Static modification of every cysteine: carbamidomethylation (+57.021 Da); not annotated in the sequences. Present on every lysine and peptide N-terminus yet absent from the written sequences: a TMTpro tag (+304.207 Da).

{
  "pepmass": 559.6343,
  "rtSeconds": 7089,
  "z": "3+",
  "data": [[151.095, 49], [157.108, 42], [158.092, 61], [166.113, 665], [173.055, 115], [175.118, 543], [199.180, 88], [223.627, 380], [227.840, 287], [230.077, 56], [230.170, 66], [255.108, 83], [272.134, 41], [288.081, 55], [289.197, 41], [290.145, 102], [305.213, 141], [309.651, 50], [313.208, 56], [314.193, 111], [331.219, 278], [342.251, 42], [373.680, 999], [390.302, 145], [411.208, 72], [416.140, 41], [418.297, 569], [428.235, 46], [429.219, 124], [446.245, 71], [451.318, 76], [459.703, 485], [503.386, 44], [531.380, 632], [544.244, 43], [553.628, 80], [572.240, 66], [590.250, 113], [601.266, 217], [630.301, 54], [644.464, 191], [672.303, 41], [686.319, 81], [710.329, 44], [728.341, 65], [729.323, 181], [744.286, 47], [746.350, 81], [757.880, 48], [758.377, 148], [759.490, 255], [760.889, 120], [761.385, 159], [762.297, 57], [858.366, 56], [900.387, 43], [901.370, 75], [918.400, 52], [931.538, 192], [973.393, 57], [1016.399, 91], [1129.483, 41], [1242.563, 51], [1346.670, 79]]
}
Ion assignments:
ion	m/z
y1-H2O	157.108
y1-NH3	158.092
y2^2	166.113
internal-DG	173.055
y1	175.118
y3^2	223.627
internal-GDG	230.077
y4-H2O^2	272.134
internal-DGD	288.081
cleaved tag	305.213
y5^2	309.651
y2-H2O	313.208
y2-NH3	314.193
y2	331.219
y7^2	373.680
a1	390.302
b1	418.297
y3-H2O	428.235
y3-NH3	429.219
y3	446.245
y9^2	459.703
a2	503.386
b2	531.380
y4-NH3	544.244
p-H2O^3	553.628
y5-NH3	601.266
y12^2	630.301
b3	644.464
y6-NH3	672.303
y7-H2O	728.341
y7-NH3	729.323
y7	746.350
b4	759.490
y9-H2O	900.387
y9-NH3	901.370
y9	918.400
b6	931.538
y10-NH3	1016.399
y11-NH3	1129.483
y12-NH3	1242.563
b11	1346.670
Candidate peptides:
1) LLIDGDGAGDDRR (near certain)
Molecular formula: C63[13C]7H118N20[15N]2O25 | Matched intensity: 80% | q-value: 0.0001 | Measured neutral mass: 1675.881 Da

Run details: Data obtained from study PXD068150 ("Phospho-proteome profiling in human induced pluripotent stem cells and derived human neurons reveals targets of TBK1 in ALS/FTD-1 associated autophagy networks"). Sample source (organism): Homo sapiens. The sample: method: TMTpro 18-plex, Orbitrap HCD MS2. The proteins were cleaved with trypsin. The peptide ions were fragmented by HCD.